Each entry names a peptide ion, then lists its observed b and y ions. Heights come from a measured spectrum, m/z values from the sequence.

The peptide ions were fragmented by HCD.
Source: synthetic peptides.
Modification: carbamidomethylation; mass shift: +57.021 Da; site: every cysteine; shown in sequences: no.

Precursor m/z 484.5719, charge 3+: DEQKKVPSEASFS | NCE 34
106.050 : 100 <y1>
245.077 : 18 <b2>
253.118 : 10 <y2>
364.701 : 4 <b6 2+>
373.135 : 9 <b3>
456.743 : 2 <b8 2+>
476.243 : 2 <y9 2+>
501.230 : 2 <b4>
521.264 : 5 <b9 2+>
556.783 : 7 <b10 2+>
600.299 : 11 <b11 2+>
629.325 : 5 <b5>
728.394 : 8 <b6>
1112.558 : 1 <b10>
1199.590 : 1 <b11>

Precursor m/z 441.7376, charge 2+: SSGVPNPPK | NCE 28
147.113 : 4 <y1>
175.071 : 19 <b2>
232.093 : 23 <b3>
244.166 : 4 <y2>
276.661 : 6 <y5 2+>
326.195 : 1 <y6 2+>
331.161 : 10 <b4>
341.218 : 61 <y3>
398.222 : 1 <y8 2+>
455.261 : 3 <y4>
542.257 : 1 <b6>
552.314 : 100 <y5>
651.382 : 5 <y6>
708.404 : 42 <y7>
795.436 : 4 <y8>

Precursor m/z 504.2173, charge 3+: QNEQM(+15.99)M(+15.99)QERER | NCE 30
175.119 : 17 <y1>
243.109 : 10 <b2>
359.186 : 33 <y5 2+>
432.703 : 93 <y6 2+>
506.221 : 100 <y7 2+>
570.250 : 80 <y8 2+>
634.772 : 78 <y9 2+>
691.793 : 42 <y10 2+>

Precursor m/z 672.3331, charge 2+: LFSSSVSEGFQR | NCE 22
175.119 : 7 <y1>
261.160 : 62 <b2>
303.178 : 7 <y2>
348.192 : 19 <b3>
435.224 : 4 <b4>
450.246 : 5 <y3>
455.225 : 1 <y8 2+>
498.741 : 2 <y9 2+>
507.267 : 25 <y4>
522.256 : 7 <b5>
542.257 : 18 <y10 2+>
615.791 : 14 <y11 2+>
621.324 : 11 <b6>
636.310 : 19 <y5>
708.356 : 2 <b7>
723.342 : 82 <y6>
822.410 : 29 <y7>
837.399 : 3 <b8>
894.420 : 1 <b9>
909.442 : 27 <y8>
996.474 : 25 <y9>
1041.489 : 1 <b10>
1083.506 : 100 <y10>
1169.547 : 2 <b11>
1230.575 : 5 <y11>

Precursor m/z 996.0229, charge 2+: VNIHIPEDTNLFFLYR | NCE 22
175.119 : 1 <y1>
214.119 : 2 <b2>
327.203 : 1 <b3>
338.182 : 1 <y2>
451.266 : 1 <y3>
464.262 : 29 <b4>
577.346 : 100 <b5>
598.335 : 2 <y4>
674.398 : 1 <b6>
707.854 : 1 <y11 2+>
745.403 : 1 <y5>
764.396 : 1 <y12 2+>
803.441 : 1 <b7>
832.925 : 9 <y13 2+>
889.467 : 4 <y14 2+>
918.468 : 3 <b8>
946.489 : 1 <y15 2+>
972.530 : 1 <y7>
1019.516 : 1 <b9>
1073.578 : 5 <y8>
1133.559 : 1 <b10>
1188.605 : 1 <y9>
1246.643 : 1 <b11>
1317.647 : 1 <y10>
1393.711 : 1 <b12>
1414.700 : 69 <y11>
1527.784 : 6 <y12>
1540.779 : 1 <b13>
1653.864 : 1 <b14>
1664.843 : 1 <y13>
1816.927 : 1 <b15>

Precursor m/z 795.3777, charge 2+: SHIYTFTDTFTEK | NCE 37
147.113 : 5 <y1>
225.098 : 100 <b2>
276.155 : 4 <y2>
338.182 : 32 <b3>
377.203 : 9 <y3>
501.246 : 2 <b4>
524.271 : 6 <y4>
602.293 : 1 <b5>
625.319 : 8 <y5>
740.346 : 2 <y6>
749.362 : 1 <b6>
841.394 : 3 <y7>
850.409 : 1 <b7>
965.436 : 1 <b8>
988.462 : 3 <y8>
1066.484 : 1 <b9>
1089.510 : 4 <y9>
1252.573 : 5 <y10>
1365.657 : 2 <y11>

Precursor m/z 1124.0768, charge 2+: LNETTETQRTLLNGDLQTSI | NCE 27
219.134 : 10 <y2>
228.134 : 9 <b2>
320.182 : 10 <y3>
357.177 : 23 <b3>
448.240 : 53 <y4>
458.225 : 10 <b4>
561.324 : 20 <y5>
733.373 : 12 <y7>
843.918 : 64 <b15 2+>
847.416 : 45 <y8>
900.460 : 15 <b16 2+>
960.500 : 34 <y9>
964.490 : 80 <b17 2+>
1015.013 : 51 <b18 2+>
1058.529 : 12 <b19 2+>
1073.522 : 41 <b9>
1174.570 : 16 <b10>
1287.654 : 99 <b11>
1330.733 : 15 <y12>
1400.738 : 100 <b12>
1514.781 : 50 <b13>

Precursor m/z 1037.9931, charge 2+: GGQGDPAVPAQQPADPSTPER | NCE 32
115.050 : 1 <b2>
175.119 : 3 <y1>
243.109 : 4 <b3>
300.130 : 1 <b4>
401.214 : 12 <y3>
415.157 : 8 <b5>
502.262 : 2 <y4>
583.247 : 13 <b7>
682.315 : 46 <b8>
686.347 : 100 <y6>
697.339 : 10 <y13 2+>
746.873 : 2 <y14 2+>
801.374 : 3 <y7>
830.918 : 3 <y16 2+>
969.464 : 25 <y9>
978.464 : 1 <b11>
1097.522 : 4 <y10>
1106.522 : 2 <b12>
1225.581 : 2 <y11>
1296.618 : 2 <y12>
1393.671 : 74 <y13>
1492.739 : 4 <y14>
1660.829 : 5 <y16>

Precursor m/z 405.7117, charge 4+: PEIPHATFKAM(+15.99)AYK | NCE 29
147.113 : 52 <y1>
227.103 : 37 <b2>
243.132 : 16 <y6 3+>
287.653 : 100 <b5 2+>
310.176 : 12 <y2>
323.171 : 22 <b6 2+>
340.187 : 37 <b3>
364.866 : 12 <b10 3+>
373.695 : 15 <b7 2+>
381.213 : 19 <y3>
395.202 : 24 <y10 3+>
427.553 : 76 <y11 3+>
437.239 : 34 <b4>
437.557 : 12 <b12 3+>
437.728 : 18 <y7 2+>
465.248 : 17 <y12 3+>
488.252 : 46 <y8 2+>
491.911 : 12 <b13 3+>
508.262 : 16 <y13 3+>
511.277 : 55 <b9 2+>
523.771 : 69 <y9 2+>
528.249 : 14 <y4>
574.298 : 13 <b5>
592.300 : 23 <y10 2+>
599.286 : 30 <y5>
640.826 : 72 <y11 2+>
727.381 : 12 <y6>
874.449 : 8 <y7>
1046.534 : 11 <y9>

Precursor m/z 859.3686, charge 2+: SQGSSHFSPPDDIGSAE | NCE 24
148.060 : 15 <y1>
216.098 : 17 <b2>
219.098 : 32 <y2>
273.119 : 2 <b3>
306.130 : 14 <y3>
360.151 : 2 <b4>
363.151 : 39 <y4>
476.235 : 13 <y5>
506.728 : 1 <b10 2+>
564.241 : 1 <b11 2+>
584.242 : 5 <b6>
591.262 : 5 <y6>
621.755 : 32 <b12 2+>
678.297 : 40 <b13 2+>
679.797 : 1 <y13 2+>
706.289 : 1 <y7>
706.807 : 38 <b14 2+>
723.313 : 2 <y14 2+>
731.311 : 17 <b7>
750.323 : 52 <b15 2+>
751.823 : 3 <y15 2+>
785.842 : 37 <b16 2+>
803.342 : 9 <y8>
818.343 : 100 <b8>
900.395 : 86 <y9>
915.396 : 9 <b9>
987.427 : 8 <y10>
1012.448 : 2 <b10>
1127.475 : 12 <b11>
1134.495 : 1 <y11>
1242.502 : 30 <b12>
1271.554 : 1 <y12>
1355.586 : 56 <b13>
1358.586 : 2 <y13>
1412.608 : 18 <b14>
1445.618 : 2 <y14>
1499.640 : 7 <b15>
1502.639 : 7 <y15>
1570.677 : 1 <b16>